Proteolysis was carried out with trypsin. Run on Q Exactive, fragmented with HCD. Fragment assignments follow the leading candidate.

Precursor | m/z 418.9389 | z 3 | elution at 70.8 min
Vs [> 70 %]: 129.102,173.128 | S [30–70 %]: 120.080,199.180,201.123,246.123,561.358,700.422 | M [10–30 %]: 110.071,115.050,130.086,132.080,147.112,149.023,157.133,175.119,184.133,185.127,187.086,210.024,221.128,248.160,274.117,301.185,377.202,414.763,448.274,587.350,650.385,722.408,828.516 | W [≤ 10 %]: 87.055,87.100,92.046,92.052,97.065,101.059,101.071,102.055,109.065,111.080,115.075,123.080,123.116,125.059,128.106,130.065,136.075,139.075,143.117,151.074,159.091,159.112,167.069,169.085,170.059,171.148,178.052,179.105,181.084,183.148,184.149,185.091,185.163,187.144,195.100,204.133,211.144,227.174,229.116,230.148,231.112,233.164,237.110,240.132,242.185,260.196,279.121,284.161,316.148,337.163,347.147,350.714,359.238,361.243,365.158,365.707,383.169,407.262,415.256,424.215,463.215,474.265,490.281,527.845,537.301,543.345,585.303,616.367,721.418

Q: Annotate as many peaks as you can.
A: 102.055 (imm. E), 129.102 (y1-H2O), 130.086 (y1-NH3), 147.112 (y1), 173.128 (a2), 201.123 (b2), 350.714 (y6++), 377.202 (y3), 414.763 (y7++), 490.281 (y4), 527.845 (y9++), 700.422 (y6), 828.516 (y7)

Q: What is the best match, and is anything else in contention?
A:
- SILIKPIITEK, 0.95
- SILIKPIIETK, 0.05
The peaks leave doubt about the order of one residue pair.

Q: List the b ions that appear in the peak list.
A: b2.

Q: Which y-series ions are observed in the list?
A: y1, y3, y4, y6, y7 and y9.

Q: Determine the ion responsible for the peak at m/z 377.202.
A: The ion y3 gives the peak at m/z 377.202; it corresponds to the last 3 residues (TEK), charge 1+.